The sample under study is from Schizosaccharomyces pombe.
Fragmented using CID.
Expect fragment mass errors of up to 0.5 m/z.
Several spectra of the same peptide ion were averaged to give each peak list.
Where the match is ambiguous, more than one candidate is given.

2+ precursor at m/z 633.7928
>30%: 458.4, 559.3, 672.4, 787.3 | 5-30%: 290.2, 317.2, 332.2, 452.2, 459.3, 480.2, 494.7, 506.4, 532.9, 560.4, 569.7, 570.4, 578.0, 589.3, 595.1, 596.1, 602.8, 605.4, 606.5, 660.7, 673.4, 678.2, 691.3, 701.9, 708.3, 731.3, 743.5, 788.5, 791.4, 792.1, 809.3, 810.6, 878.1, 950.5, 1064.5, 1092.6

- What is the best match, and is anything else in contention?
  AMNYDITPADR - near certain, 99%

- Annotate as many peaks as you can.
  - 290.2: y2
- 317.2: b3
- 452.2: a4
- 458.4: y4
- 459.3: y4 13C
- 480.2: b4
- 532.9: y9 2+
- 559.3: y5
- 560.4: y5 13C
- 589.3: y10-H2O 2+
- 595.1: b5
- 596.1: b5 13C
- 672.4: y6
- 673.4: y6 13C
- 691.3: b6-NH3
- 708.3: b6
- 787.3: y7
- 791.4: b7-H2O
- 809.3: b7
- 950.5: y8
- 1064.5: y9
- 1092.6: b10

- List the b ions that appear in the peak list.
  b3, b4, b5, b6, b7 and b10.

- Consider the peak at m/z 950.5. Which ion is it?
  m/z 950.5 is y8: the last 8 residues (YDITPADR), charge 1+.